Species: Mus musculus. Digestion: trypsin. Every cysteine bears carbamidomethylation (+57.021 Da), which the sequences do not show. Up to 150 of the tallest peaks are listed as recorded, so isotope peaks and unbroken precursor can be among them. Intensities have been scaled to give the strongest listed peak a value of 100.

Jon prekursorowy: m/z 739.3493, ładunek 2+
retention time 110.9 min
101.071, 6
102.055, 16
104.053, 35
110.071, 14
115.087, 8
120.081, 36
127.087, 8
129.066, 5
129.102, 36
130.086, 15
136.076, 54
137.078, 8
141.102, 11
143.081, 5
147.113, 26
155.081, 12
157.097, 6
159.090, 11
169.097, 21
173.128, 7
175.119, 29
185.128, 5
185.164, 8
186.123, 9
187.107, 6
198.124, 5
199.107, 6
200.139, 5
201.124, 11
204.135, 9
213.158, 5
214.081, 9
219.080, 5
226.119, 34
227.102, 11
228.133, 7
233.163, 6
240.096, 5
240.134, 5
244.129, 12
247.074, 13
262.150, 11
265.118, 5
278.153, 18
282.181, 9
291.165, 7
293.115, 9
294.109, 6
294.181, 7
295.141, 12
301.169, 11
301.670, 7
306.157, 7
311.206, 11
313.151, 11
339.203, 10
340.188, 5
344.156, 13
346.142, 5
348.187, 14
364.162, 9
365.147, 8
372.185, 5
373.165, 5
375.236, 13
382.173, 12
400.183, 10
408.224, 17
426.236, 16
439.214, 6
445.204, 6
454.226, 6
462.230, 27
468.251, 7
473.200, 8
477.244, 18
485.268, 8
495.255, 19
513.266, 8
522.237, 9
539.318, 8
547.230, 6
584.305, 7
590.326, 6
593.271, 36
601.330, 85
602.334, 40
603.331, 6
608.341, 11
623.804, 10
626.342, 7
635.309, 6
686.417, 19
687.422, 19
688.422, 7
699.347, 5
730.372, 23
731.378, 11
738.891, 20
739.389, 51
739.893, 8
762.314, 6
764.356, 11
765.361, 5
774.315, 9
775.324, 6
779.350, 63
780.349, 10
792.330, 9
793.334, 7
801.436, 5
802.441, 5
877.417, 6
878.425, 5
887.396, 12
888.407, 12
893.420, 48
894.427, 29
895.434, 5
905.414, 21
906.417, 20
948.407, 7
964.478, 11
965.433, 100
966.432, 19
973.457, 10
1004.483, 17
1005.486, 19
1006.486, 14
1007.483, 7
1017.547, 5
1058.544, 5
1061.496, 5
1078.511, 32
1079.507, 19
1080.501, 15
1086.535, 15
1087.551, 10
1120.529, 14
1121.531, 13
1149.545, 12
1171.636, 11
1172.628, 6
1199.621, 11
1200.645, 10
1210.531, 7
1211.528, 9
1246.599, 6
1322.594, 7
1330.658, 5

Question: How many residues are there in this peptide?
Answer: 14 residues long.

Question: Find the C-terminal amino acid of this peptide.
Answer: Lysine (K)

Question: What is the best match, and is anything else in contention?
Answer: SSGPALWWMNGSGK - almost certain

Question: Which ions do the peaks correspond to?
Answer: 147.113 y1; 204.135 y2; 291.165 y3; 348.187 y4; 462.230 y5; 593.271 y6; 779.350 y7; 965.433 y8; 1078.511 y9; 1149.545 y10; 1246.599 y11; 623.804 y11++; 400.183 b5; 513.266 b6; 699.347 b7; 129.102 y1-H2O; 130.086 y1-NH3; 186.123 y2-H2O; 187.107 y2-NH3; 445.204 y5-NH3; 948.407 y8-NH3; 1061.496 y9-NH3; 214.081 b3-H2O; 382.173 b5-H2O; 495.255 b6-H2O; 372.185 a5; 485.268 a6; 226.119 internal GPA; 282.181 internal PAL; 313.151 internal SGPA; 339.203 internal GPAL; 104.053 imm(M); 159.090 imm(W); 780.349 y7 M+1; 966.432 y8 M+1
Another precursor seems to contribute: FFDHSGTLVMDAYEPEISR, charge 3, m/z 738.68; its peaks: 175.119 y1; 262.150 y2; 375.236 y3; 547.230 b4; 601.330 y5; 730.372 y6; 792.330 b7; 905.414 b8; 964.478 y8; 1004.483 b9; 1079.507 y9